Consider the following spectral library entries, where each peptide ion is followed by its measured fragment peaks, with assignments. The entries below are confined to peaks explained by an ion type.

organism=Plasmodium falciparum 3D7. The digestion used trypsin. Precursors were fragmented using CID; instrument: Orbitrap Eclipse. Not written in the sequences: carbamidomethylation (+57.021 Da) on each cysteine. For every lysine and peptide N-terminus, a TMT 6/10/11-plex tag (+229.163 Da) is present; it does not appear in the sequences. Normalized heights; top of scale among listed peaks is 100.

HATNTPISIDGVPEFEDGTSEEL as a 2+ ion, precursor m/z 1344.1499
618.241 4 int. PEFED
653.357 2 b4
736.395 2 b5-H2O
754.405 5 b5
936.547 2 a7
964.542 10 b7
1026.427 3 y9
1027.009 4 b17 2+
1051.574 2 b8
1097.039 1 b19-H2O 2+
1106.043 2 b19 2+
1146.648 4 b9-H2O
1164.659 8 b9
1205.075 2 b21-H2O 2+
1214.081 4 b21 2+
1234.513 7 y11-H2O
1252.523 76 y11
1278.602 9 b22 2+
1279.686 27 b10
1407.783 6 a12
1408.613 12 y13
1417.766 6 b12-H2O
1435.776 100 b12
1523.641 4 y14
1661.872 6 b14
1723.758 5 y16
1808.942 4 b15
1933.894 5 y18
1937.983 4 b16
Estimated probability: 99%

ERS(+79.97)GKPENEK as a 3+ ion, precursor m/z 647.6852
230.170 41 tag ion
376.276 18 y1
499.811 25 b5-H3PO4 2+
515.314 18 b2
548.800 66 b5 2+
584.335 18 b3-H3PO4
619.361 19 y3
630.373 47 y7 2+
664.883 42 y8-H3PO4 2+
734.402 23 b9-H3PO4 2+
742.927 13 y9-H3PO4 2+
827.449 12 y5-H2O
845.463 100 y5
Estimated probability: 99%

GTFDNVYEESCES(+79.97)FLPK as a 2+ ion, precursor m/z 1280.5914
473.329 100 y2
586.413 12 y3
650.335 73 b4
733.481 8 y4
764.378 16 b5
802.503 13 y5-H3PO4
835.451 8 a6
863.446 29 b6
1026.510 20 b7
1155.553 27 b8
1178.608 25 y8-H3PO4
1284.595 19 b9
1285.599 21 b9 isotope
1307.651 12 y9-H3PO4
1308.654 14 y9-H3PO4 isotope
1371.631 8 b10
1372.633 11 b10 isotope
1599.759 14 y11-H3PO4
1600.760 27 y11-H3PO4 isotope
1660.702 13 b12
1661.704 24 b12 isotope
1729.721 8 b13-H3PO4
1812.870 21 y13-H3PO4
1876.794 11 b14-H3PO4
1910.858 10 y13
1989.875 25 b15-H3PO4
Estimated probability: 99%

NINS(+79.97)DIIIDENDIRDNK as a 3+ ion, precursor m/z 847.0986
344.213 12 b1
376.276 14 y1
437.769 100 y5 2+
490.319 35 y2
552.304 22 y7 2+
607.820 16 y8-H2O 2+
616.826 66 y8 2+
640.362 16 b4-H3PO4
755.390 29 b5-H3PO4
901.479 18 y13 2+
901.980 25 y13 2+ isotope
976.500 15 b15-H3PO4 2+
977.001 27 b15-H3PO4 2+ isotope
981.559 11 b7-H3PO4
1209.670 24 b9-H3PO4
1210.671 25 b9-H3PO4 isotope
1307.649 12 b9
1567.786 14 b12-H3PO4
1568.784 21 b12-H3PO4 isotope
Estimated probability: 99%